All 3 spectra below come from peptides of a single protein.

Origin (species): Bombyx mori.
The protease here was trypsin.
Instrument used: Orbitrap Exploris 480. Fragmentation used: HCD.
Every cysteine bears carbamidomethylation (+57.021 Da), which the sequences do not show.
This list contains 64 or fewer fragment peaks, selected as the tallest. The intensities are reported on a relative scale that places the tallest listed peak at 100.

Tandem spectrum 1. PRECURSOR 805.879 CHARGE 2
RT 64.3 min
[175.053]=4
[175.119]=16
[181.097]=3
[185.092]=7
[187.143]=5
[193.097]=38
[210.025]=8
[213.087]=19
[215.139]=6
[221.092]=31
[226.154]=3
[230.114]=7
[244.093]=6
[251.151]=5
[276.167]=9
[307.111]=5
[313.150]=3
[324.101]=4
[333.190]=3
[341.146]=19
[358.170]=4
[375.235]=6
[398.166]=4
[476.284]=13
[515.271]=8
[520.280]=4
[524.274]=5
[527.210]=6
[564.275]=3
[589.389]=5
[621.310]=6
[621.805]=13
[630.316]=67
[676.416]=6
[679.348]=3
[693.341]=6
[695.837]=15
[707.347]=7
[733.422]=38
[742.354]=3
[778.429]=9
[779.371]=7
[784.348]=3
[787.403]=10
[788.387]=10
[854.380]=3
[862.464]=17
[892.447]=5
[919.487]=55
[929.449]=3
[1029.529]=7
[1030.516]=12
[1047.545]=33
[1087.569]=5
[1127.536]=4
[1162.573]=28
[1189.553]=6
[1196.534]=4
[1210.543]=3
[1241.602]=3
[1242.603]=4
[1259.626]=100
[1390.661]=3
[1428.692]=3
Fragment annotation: [(175.119, "y1"), (276.167, "y2"), (375.235, "y3"), (476.284, "y4"), (733.422, "y7"), (862.464, "y8"), (919.487, "y9"), (1047.545, "y10"), (524.274, "y10 2+"), (1162.573, "y11"), (1259.626, "y12"), (630.316, "y12 2+"), (1390.661, "y13"), (695.837, "y13 2+"), (221.092, "b2"), (1029.529, "y10-H2O"), (1030.516, "y10-NH3"), (515.271, "y10-H2O 2+"), (1242.603, "y12-NH3"), (621.310, "y12-H2O 2+"), (621.805, "y12-NH3 2+"), (193.097, "a2"), (185.092, "int. PD-CO"), (187.143, "int. LT-CO"), (213.087, "int. PD"), (215.139, "int. LT"), (244.093, "int. DQ"), (341.146, "int. PDQ"), (398.166, "int. PDQG"), (527.210, "int. PDQGE")]
Likeliest peptide: GYMPDQGEGSLTVTR, probability 0.99

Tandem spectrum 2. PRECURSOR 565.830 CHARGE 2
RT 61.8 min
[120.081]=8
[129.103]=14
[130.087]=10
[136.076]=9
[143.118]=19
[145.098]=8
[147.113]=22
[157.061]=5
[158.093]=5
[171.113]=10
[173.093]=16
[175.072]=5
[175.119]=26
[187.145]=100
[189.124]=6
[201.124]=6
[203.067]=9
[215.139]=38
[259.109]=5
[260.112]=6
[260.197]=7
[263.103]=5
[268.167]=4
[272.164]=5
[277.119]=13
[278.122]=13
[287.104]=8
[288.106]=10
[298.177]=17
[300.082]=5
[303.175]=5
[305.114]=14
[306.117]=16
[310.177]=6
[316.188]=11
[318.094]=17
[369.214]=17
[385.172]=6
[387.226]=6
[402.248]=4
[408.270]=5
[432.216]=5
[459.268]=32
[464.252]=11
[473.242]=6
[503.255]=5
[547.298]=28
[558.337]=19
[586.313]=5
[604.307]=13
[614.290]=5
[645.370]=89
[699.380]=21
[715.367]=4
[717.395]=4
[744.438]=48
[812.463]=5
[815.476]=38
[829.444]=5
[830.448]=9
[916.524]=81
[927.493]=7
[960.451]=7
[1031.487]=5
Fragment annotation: [(175.119, "y1"), (303.175, "y3"), (402.248, "y4"), (459.268, "y5"), (558.337, "y6"), (645.370, "y7"), (744.438, "y8"), (815.476, "y9"), (916.524, "y10"), (215.139, "b2"), (316.188, "b3"), (387.226, "b4"), (158.093, "y1-NH3"), (298.177, "b3-H2O"), (369.214, "b4-H2O"), (187.145, "a2"), (145.098, "int. TA-CO"), (173.093, "int. TA")]
Likeliest peptide: TLTAVSVGVAGR, probability 0.99
Apparently also in the isolation window: VANMELYYK, 2+, precursor 565.78. Ions: y1 147.113, b2 171.113, y2 310.177, y3 473.242, y5 715.367, y7 960.451, y8 1031.487

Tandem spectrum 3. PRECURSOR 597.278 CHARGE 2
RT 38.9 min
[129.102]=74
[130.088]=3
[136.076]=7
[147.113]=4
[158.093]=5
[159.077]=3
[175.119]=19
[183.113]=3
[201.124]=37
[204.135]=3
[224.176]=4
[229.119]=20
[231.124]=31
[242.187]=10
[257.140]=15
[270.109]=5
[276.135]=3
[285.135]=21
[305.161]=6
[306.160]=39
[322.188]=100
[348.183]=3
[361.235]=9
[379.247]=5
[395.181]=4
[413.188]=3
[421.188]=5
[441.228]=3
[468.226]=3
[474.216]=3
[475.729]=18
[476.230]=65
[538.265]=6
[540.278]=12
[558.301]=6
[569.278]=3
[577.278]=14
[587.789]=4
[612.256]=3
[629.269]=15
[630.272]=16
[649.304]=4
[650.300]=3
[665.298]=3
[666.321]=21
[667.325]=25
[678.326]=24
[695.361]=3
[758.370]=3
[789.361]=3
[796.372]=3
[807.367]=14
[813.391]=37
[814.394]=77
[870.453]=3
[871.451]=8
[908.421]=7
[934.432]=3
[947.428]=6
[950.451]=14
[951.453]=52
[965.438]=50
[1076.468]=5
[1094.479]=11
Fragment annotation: [(175.119, "y1"), (306.160, "y2"), (421.188, "y3"), (577.278, "y5"), (678.326, "y6"), (807.367, "y7"), (908.421, "y8"), (965.438, "y9"), (1094.479, "y10"), (229.119, "b2"), (158.093, "y1-NH3"), (789.361, "y7-H2O"), (395.181, "y7-H2O 2+"), (947.428, "y9-H2O"), (474.216, "y9-H2O 2+"), (1076.468, "y10-H2O"), (201.124, "a2")]
Likeliest peptide: VEGTETGVDMR, probability 0.99

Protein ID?
Gelsolin (A0A8R1WGR3).

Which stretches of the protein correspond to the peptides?
GYMPDQGEGSLTVTR (385-399), VEGTETGVDMR (524-534), TLTAVSVGVAGR (630-641).

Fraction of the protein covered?
That is 38 of 751 residues, so 5%.